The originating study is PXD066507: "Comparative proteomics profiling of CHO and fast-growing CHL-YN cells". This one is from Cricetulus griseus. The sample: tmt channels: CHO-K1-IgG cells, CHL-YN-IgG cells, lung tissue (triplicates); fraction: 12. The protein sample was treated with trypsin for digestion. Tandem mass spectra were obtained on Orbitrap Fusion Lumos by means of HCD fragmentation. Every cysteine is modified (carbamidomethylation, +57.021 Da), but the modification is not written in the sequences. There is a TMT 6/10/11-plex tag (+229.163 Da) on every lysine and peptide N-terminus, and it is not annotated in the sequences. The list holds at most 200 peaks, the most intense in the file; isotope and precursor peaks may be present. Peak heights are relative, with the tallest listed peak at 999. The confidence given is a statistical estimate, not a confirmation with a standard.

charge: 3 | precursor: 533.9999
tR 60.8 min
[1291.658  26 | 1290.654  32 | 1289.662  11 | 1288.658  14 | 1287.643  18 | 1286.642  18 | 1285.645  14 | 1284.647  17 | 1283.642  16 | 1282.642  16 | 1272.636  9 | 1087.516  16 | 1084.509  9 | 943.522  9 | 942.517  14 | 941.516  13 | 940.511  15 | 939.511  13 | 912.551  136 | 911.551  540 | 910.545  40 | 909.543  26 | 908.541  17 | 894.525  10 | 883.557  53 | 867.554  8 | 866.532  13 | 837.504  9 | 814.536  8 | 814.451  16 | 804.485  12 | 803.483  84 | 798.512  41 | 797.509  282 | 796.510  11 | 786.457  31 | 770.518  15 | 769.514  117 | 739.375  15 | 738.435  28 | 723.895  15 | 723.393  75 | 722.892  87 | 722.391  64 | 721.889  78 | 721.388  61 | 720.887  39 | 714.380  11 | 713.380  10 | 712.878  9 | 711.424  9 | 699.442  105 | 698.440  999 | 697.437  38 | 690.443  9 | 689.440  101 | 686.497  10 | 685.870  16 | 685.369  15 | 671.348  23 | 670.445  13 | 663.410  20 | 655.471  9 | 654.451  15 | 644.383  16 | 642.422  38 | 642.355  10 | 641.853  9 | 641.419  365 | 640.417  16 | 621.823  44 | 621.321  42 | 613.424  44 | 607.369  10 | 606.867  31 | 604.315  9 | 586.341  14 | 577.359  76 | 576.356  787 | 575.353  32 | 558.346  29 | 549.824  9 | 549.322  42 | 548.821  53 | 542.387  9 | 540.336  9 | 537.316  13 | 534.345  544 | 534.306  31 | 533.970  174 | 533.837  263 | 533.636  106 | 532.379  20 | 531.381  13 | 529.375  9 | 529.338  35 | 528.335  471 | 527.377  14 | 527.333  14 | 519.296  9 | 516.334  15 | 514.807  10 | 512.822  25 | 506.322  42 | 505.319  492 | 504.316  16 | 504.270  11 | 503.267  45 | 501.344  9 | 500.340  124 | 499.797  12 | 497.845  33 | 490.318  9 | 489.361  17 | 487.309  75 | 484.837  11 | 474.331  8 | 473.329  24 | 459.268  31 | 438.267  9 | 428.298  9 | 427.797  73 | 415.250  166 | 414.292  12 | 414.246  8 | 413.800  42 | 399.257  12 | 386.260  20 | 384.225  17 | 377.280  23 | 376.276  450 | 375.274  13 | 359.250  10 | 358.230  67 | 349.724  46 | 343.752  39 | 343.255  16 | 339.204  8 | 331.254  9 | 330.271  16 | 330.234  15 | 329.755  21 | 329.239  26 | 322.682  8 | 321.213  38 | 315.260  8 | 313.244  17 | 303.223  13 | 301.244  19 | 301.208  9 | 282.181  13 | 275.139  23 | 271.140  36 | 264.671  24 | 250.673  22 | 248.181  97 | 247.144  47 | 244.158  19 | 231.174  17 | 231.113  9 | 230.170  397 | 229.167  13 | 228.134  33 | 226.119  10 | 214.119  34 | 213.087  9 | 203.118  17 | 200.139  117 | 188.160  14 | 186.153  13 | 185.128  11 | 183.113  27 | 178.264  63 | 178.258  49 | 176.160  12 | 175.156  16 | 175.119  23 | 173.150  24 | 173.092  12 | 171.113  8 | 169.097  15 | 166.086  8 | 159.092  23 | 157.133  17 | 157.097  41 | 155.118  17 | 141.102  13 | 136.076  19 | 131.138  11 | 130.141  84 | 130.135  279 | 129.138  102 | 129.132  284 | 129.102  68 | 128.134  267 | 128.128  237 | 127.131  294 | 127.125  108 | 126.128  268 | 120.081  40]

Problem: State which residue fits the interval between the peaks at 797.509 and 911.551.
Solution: The step is 114.042; asparagine (N) has residue mass 114.043 and matches it.

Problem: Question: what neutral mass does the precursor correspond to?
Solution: Result 1598.978 Da; calc: (m/z − 1.00728) × 3.

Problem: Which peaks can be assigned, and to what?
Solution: 376.276 (y1); 505.319 (y2); 576.356 (y3); 689.440 (y4); 803.483 (y5); 358.230 (b1); 415.250 (b2); 528.335 (b3); 641.419 (b4); 698.440 (b5); 797.509 (b6); 911.551 (b7); 359.250 (y1-NH3); 487.309 (y2-H2O); 244.158 (y2-H2O 2+); 558.346 (y3-H2O); 786.457 (y5-NH3); 894.525 (b7-NH3); 330.234 (a1); 500.340 (a3); 613.424 (a4); 670.445 (a5); 769.514 (a6); 883.557 (a7); 129.102 (internal GV-CO); 157.097 (internal GV); 157.133 (internal IA-CO); 171.113 (internal GL); 185.128 (internal IA); 200.139 (internal NI-CO); 214.119 (internal VN); 228.134 (internal NI); 271.140 (internal GVN); 384.225 (internal LGVN); 230.170 (intact tag); 126.128 (reporter ion); 127.125 (reporter ion); 127.131 (reporter ion); 128.128 (reporter ion); 128.134 (reporter ion); 129.132 (reporter ion); 129.138 (reporter ion); 130.135 (reporter ion); 130.141 (reporter ion); 131.138 (reporter ion); 231.174 (intact tag 13C); 377.280 (y1 13C); 501.344 (a3 13C); 506.322 (y2 13C); 529.338 (b3 13C); 577.359 (y3 13C); 642.422 (b4 13C); 690.443 (y4 13C); 699.442 (b5 13C); 770.518 (a6 13C); 798.512 (b6 13C); 804.485 (y5 13C); 912.551 (b7 13C)

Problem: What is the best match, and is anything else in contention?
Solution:
1. QGLLGVNIAEK: 99%

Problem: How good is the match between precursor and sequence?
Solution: Theory gives m/z 533.9993; the error is then +1.1 ppm.